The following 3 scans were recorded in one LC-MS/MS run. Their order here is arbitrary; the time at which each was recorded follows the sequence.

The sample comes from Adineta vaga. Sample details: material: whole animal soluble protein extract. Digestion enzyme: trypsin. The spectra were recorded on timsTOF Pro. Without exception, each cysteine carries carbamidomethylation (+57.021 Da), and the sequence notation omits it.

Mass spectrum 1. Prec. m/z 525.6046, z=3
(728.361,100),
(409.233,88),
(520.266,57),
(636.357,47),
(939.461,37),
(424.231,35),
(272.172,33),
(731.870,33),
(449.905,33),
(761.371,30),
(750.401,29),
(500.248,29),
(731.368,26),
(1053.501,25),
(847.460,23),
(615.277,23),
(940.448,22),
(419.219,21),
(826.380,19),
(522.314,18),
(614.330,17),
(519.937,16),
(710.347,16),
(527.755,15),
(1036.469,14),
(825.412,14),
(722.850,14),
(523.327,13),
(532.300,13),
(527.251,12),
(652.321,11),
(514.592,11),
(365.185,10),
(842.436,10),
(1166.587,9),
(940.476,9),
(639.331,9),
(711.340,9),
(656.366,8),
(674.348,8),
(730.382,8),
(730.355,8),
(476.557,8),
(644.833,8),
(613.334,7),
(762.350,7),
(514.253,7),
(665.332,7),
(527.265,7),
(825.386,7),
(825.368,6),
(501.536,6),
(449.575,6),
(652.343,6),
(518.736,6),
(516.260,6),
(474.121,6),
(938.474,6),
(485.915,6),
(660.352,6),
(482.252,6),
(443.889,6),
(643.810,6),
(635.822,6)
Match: LDLRDDPNNIHPR [near certain, 99%]
Interpreted peaks: y2 at 272.17 | y3 at 409.23 | y7 2+ at 424.23 | internal-DLRD at 500.25 | b9-NH3 2+ at 518.74 | precursor-NH3 3+ at 519.94 | y4 at 522.31 | b9 2+ at 527.25 | b9 2+ isotope at 527.76 | b5 at 613.33 | y5 at 636.36 | b11-NH3 2+ at 643.81 | b11 2+ at 652.32 | y11-NH3 2+ at 665.33 | b6-H2O at 710.35 | b6-NH3 at 711.34 | y12-NH3 2+ at 722.85 | b6 at 728.36 | y12 2+ at 731.37 | y12 2+ isotope at 731.87 | y6 at 750.40 | b7 at 825.41 | y7 at 847.46 | b8 at 939.46 | b9-NH3 at 1036.47 | b9 at 1053.50 | b10 at 1166.59
Recorded at 28.2 min

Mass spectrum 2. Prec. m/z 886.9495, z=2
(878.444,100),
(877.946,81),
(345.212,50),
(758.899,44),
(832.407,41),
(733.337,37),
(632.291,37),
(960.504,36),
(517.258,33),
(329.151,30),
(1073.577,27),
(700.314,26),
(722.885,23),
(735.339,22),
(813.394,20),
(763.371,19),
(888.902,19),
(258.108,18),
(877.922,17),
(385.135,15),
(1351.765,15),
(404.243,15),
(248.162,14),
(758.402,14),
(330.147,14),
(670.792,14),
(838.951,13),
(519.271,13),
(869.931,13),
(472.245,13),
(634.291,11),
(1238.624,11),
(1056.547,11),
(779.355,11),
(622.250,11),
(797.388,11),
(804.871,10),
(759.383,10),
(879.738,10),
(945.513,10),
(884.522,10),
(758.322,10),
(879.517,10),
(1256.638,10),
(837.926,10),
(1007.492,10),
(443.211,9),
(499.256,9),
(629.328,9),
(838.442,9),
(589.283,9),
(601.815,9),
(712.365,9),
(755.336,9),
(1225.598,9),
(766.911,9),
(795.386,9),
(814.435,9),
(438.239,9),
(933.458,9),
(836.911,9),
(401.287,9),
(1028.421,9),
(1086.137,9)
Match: EQAIEELKVTN[Deamidated]GDPTK [near certain, 99%]
Interpreted peaks: y2 at 248.16 | b2 at 258.11 | b3 at 329.15 | y3 at 345.21 | internal-N[Deamidated]GDP at 385.14 | y4-NH3 at 443.21 | y9-NH3 2+ at 472.25 | y5-H2O at 499.26 | y5 at 517.26 | y11 2+ at 601.82 | y6 at 632.29 | b6 at 700.31 | y13 2+ at 722.89 | y7 at 733.34 | y14 2+ at 758.40 | b14 2+ at 763.37 | b7-H2O at 795.39 | b7 at 813.39 | y8 at 832.41 | precursor-H2O 2+ at 877.95 | precursor-NH3 2+ at 878.44 | y9 at 960.50 | y10-NH3 at 1056.55 | y10 at 1073.58 | b11-H2O at 1238.62 | b11 at 1256.64
Recorded at 42.7 min

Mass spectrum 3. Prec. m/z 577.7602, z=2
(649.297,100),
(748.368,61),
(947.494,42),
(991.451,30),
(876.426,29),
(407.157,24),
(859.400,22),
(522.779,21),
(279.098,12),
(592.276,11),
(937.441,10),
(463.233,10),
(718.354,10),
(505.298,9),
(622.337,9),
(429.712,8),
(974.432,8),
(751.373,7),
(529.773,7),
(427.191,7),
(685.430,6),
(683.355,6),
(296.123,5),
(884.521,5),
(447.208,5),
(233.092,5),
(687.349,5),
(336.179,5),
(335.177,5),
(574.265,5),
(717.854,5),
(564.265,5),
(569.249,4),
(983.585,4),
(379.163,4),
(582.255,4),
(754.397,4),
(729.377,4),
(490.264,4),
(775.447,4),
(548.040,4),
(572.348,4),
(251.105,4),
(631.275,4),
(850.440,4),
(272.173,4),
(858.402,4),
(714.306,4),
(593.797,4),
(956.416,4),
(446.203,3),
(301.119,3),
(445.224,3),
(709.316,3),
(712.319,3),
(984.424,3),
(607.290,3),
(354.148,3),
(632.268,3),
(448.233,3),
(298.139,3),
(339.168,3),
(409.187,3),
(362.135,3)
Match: YDQVGEQGMK [near certain, 99%]
Interpreted peaks: a2 at 251.11 | b2 at 279.10 | y3 at 335.18 | a3 at 379.16 | b3 at 407.16 | y8-H2O 2+ at 429.71 | y4-H2O at 445.22 | y4-NH3 at 446.20 | y4 at 463.23 | precursor-NH3 2+ at 569.25 | y5-H2O at 574.27 | y5 at 592.28 | y6-NH3 at 632.27 | y6 at 649.30 | y7 at 748.37 | y8-NH3 at 859.40 | y8 at 876.43 | y9-NH3 at 974.43 | y9 at 991.45
Recorded at 38.3 min